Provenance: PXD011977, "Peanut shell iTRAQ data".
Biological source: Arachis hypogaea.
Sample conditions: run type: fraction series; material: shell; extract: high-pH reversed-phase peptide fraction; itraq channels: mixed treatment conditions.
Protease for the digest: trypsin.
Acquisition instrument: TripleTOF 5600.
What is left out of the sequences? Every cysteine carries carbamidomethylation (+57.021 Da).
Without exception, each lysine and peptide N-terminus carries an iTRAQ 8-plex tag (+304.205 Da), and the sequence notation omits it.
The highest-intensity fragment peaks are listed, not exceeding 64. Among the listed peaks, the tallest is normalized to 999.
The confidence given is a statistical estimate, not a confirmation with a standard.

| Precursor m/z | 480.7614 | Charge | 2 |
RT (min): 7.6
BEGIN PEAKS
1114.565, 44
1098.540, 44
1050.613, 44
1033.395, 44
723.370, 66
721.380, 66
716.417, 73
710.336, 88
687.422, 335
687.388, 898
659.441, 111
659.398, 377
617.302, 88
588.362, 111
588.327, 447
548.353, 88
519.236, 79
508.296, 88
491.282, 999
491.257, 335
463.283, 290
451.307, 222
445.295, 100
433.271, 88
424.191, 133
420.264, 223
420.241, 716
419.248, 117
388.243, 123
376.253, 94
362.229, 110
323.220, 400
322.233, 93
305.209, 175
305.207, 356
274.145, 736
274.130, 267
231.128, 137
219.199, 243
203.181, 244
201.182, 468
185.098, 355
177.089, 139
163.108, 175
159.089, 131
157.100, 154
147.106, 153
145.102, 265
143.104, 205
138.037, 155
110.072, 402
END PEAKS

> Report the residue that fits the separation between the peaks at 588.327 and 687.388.
The difference is 99.061, which corresponds to valine (V), residue mass 99.068.

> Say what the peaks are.
- b2, 491.282
- b4, 687.388
- y3, 274.145
- b1, 420.241
- b3, 588.327
- a2, 463.283
- y2, 177.089

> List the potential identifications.
DAPVPSA
Match confidence: 95%

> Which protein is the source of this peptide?
Proteasome subunit beta (Ahy_B03g065046, A0A445A0P3), residues 198 to 204; the same sequence is also encoded elsewhere (other genes: 1).